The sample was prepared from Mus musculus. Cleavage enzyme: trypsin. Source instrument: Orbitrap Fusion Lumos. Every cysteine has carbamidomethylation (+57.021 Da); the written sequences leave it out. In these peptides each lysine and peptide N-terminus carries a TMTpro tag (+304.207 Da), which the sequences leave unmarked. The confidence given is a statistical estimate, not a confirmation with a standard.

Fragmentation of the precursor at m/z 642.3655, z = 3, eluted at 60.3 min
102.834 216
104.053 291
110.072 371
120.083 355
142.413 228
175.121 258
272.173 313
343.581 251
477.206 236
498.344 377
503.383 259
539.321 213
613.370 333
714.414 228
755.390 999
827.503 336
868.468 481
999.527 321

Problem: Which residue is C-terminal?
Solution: The residue is arginine (R).

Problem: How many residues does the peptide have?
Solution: Number of residues: 14.

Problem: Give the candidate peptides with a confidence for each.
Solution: AYSELMVLTDLLPR
Certainty: 0.99

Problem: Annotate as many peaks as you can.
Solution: imm M 104.053 | y1 175.121 | y2 272.173 | y4 498.344 | b2 539.321 | y5 613.370 | y6 714.414 | b4 755.390 | y7 827.503 | b5 868.468 | b6 999.527

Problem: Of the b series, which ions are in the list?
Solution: b2, b4, b5 and b6.

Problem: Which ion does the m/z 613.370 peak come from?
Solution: The ion y5 gives the peak at m/z 613.370; it corresponds to the last 5 residues (DLLPR), charge 1+.

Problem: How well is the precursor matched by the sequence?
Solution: We calculate m/z 642.3628, so the error is +4.3 ppm.

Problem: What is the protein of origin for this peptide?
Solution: Mediator of RNA polymerase II transcription subunit 14 (Med14, A2ABV5), residues 68 to 81.